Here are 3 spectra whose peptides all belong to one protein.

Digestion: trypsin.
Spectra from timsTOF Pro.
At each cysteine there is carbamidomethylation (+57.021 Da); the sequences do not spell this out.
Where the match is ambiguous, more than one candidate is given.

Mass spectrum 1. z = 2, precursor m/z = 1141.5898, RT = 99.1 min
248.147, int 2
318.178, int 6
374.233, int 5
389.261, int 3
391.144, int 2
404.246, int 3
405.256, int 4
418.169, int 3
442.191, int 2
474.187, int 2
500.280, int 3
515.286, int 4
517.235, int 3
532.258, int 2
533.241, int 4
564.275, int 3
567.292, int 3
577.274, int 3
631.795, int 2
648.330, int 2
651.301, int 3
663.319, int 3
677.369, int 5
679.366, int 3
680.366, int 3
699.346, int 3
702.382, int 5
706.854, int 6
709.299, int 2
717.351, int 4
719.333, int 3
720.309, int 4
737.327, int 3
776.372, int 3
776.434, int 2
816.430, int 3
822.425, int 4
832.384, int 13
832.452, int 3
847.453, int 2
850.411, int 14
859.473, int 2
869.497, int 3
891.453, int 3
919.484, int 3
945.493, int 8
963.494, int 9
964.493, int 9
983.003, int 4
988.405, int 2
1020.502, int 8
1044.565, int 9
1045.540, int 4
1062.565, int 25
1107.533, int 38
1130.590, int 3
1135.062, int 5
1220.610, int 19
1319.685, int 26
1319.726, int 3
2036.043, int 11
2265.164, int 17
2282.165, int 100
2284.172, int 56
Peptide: VFAMSNSLIVISEDVLCSAVK (firm)
Annotated peaks: 318.18 -> b3 | 404.25 -> y4 | 564.28 -> y5 | 677.37 -> y6 | 720.31 -> b7-NH3 | 737.33 -> b7 | 776.43 -> y7 | 850.41 -> b8 | 891.45 -> y8 | 945.49 -> b9-H2O | 963.49 -> b9 | 964.49 -> b9 isotope | 983.00 -> y18²⁺ | 1020.50 -> y9 | 1044.57 -> b10-H2O | 1045.54 -> b10-NH3 | 1062.57 -> b10 | 1107.53 -> y10 | 1220.61 -> y11 | 1319.69 -> y12 | 2036.04 -> y19 | 2282.17 -> precursor

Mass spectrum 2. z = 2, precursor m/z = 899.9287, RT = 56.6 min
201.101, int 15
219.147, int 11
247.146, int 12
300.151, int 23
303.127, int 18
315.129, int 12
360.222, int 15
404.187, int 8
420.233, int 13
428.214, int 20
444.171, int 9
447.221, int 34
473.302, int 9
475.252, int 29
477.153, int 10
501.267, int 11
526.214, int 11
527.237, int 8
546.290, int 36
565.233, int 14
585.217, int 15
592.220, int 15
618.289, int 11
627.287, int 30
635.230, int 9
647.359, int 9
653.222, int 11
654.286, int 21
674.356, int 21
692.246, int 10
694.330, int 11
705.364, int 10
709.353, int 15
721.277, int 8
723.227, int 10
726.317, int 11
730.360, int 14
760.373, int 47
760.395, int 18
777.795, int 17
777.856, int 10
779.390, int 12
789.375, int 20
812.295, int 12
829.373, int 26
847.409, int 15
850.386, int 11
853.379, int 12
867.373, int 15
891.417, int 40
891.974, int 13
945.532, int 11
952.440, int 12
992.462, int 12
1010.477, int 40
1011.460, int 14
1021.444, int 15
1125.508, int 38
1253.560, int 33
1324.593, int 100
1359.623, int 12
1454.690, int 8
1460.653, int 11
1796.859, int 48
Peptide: VFVEAQDYSGDDLNVK (firm)
Annotated peaks: 219.15 -> a2 | 247.15 -> b2 | 315.13 -> int AQD | 360.22 -> y3 | 428.21 -> int VEAQ | 444.17 -> int EAQD | 447.22 -> int FVEA | 473.30 -> y4 | 475.25 -> b4 | 546.29 -> b5 | 618.29 -> y11-H2O²⁺ | 627.29 -> y11²⁺ | 654.29 -> y12-NH3²⁺ | 674.36 -> b6 | 760.37 -> y7 | 789.38 -> b7 | 847.41 -> y8 | 850.39 -> y15²⁺ | 891.42 -> precursor-NH3²⁺ | 952.44 -> b8 | 992.46 -> y9-H2O | 1010.48 -> y9 | 1021.44 -> b9-H2O | 1125.51 -> y10 | 1253.56 -> y11 | 1324.59 -> y12

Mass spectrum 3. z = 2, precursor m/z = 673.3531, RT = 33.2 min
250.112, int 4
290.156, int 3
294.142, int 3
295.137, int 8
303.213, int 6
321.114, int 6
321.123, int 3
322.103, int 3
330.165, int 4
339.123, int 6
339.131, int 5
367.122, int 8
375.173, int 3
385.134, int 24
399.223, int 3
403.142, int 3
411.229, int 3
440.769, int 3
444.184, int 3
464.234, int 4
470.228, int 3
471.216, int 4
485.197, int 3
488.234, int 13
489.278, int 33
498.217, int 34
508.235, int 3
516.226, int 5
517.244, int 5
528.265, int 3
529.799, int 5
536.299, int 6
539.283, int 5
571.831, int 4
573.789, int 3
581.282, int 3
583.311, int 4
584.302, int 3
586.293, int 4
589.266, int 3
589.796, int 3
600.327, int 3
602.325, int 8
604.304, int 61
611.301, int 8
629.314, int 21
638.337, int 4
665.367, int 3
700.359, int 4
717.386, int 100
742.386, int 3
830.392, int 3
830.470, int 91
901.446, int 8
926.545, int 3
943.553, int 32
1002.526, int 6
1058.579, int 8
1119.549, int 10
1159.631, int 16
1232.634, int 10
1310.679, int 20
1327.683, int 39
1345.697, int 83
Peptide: EGTDLLLDGEKR (firm)
Annotated peaks: 303.21 -> y2 | 330.17 -> int TDL | 385.13 -> b4-H2O | 399.22 -> int LLDG | 403.14 -> b4 | 488.23 -> a5 | 489.28 -> y4 | 498.22 -> b5-H2O | 516.23 -> b5 | 529.80 -> y9²⁺ | 586.29 -> b11²⁺ | 604.30 -> y5 | 611.30 -> b6-H2O | 629.31 -> b6 | 700.36 -> y6-NH3 | 717.39 -> y6 | 742.39 -> b7 | 830.47 -> y7 | 943.55 -> y8 | 1058.58 -> y9 | 1159.63 -> y10 | 1345.70 -> precursor

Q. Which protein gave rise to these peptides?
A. Complement C3 (LOC115208541, A0A674BNZ7, Salmo trutta).